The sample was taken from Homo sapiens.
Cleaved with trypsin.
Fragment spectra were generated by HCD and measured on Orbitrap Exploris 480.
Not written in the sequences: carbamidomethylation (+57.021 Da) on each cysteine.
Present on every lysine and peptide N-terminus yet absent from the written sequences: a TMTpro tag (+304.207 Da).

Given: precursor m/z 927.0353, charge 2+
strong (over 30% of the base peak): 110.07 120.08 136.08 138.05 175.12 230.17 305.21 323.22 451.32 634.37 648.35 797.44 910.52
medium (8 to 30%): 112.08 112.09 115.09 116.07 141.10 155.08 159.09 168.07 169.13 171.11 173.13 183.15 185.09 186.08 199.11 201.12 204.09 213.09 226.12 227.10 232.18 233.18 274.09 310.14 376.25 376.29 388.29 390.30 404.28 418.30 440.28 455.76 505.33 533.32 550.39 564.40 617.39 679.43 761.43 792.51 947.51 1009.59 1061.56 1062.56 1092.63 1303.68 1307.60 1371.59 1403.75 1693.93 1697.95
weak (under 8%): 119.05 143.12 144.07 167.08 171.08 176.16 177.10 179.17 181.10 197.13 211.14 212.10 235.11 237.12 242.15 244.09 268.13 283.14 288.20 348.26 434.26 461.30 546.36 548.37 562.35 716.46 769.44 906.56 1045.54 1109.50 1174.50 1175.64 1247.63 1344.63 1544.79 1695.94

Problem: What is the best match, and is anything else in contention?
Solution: IDDIWNLEVK
Posterior probability: 0.99

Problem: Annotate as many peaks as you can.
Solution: imm W (159.09), whole tag (305.21), a1 (390.30), b1 (418.30), y1 (451.32), a2 (505.33), b2 (533.32), y2 (550.39), b3 (648.35), y3 (679.43), b4 (761.43), y4 (792.51), y5 (906.56), b5 (947.51), b6 (1061.56), y6 (1092.63), b8 (1303.68)

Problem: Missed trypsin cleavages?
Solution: There are none.

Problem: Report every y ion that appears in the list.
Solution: y1, y2, y3, y4, y5 and y6.

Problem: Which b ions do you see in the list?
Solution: b1, b2, b3, b4, b5, b6 and b8.

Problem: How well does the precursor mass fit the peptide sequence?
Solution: Calculated m/z: 927.0368; error: -1.7 ppm.